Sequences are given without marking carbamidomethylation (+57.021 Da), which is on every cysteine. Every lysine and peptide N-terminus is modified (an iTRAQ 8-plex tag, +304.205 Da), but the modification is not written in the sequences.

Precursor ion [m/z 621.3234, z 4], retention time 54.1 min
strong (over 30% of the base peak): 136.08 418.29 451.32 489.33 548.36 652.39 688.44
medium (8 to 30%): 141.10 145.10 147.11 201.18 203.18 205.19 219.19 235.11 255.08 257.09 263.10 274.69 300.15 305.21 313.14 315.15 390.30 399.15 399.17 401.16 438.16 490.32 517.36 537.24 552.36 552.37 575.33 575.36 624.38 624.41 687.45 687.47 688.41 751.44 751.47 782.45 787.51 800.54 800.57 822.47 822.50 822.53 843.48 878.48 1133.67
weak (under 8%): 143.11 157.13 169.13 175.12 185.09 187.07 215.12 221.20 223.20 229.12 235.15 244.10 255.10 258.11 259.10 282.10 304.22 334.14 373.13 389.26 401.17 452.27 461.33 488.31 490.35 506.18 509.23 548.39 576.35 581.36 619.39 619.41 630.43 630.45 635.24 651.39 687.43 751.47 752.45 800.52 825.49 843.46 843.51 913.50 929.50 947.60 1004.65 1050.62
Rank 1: LAYVALDFDQEMETTK - near certain, 99%
Modifications: only the fixed ones
Formula: C97[13C]14H176N24[15N]2O35S
Precursor mass error: -11.2 ppm
Matched intensity: 40%
Neutral mass: 2481.264 Da
Stretches of unproven order: L6-D7, F8-E11, E13-T14
Ion assignments:
451.32,y1
552.37,y2
782.45,y4
913.50,y5
418.29,b1
489.33,b2
652.39,b3
751.47,b4
822.50,b5
1050.62,b7
390.30,a1
461.33,a2
624.41,a3
300.15,int ALD
373.13,int DQE
136.08,immonium Y
305.21,intact tag

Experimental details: Source organism: Arachis hypogaea. Cleavage enzyme: trypsin. Tandem mass spectra were obtained on TripleTOF 5600.